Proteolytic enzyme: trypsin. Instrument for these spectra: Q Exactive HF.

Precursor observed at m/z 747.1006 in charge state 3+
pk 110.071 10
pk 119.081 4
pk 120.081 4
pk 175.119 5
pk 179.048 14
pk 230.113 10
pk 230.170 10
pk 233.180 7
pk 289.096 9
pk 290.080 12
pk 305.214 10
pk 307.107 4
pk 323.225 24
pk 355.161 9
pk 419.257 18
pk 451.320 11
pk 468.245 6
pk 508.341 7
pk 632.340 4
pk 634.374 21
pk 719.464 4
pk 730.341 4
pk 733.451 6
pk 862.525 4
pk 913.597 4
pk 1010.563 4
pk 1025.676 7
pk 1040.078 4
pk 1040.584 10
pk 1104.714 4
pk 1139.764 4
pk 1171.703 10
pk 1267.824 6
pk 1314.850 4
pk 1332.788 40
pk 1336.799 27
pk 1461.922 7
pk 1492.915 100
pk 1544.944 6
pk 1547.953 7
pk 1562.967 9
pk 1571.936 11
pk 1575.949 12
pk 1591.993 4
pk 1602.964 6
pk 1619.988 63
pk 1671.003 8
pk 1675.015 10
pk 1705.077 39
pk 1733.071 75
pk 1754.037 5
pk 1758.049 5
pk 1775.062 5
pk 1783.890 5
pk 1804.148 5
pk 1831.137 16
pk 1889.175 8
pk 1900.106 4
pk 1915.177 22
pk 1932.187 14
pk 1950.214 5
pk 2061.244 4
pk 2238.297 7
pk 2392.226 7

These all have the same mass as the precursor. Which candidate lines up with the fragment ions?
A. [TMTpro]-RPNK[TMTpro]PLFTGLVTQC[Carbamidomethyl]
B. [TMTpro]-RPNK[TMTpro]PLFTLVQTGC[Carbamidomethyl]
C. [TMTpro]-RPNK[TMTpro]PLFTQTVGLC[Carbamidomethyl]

[TMTpro]-RPNK[TMTpro]PLFTGLVTQC[Carbamidomethyl], candidate A. Counting the matched b and y ions gives 9 for A, 6 for B and 6 for C.

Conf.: 0.99
Peak identities: 120.08 -> Imm-F; 179.05 -> y1; 289.10 -> y2-H2O; 290.08 -> y2-NH3; 305.21 -> intact tag; 307.11 -> y2; 1104.71 -> b4; 1314.85 -> b6; 1461.92 -> b7; 1544.94 -> b8-H2O; 1562.97 -> b8; 1591.99 -> a9; 1602.96 -> b9-NH3; 1619.99 -> b9; 1705.08 -> a10; 1733.07 -> b10; 1915.18 -> b12-H2O; 2061.24 -> b13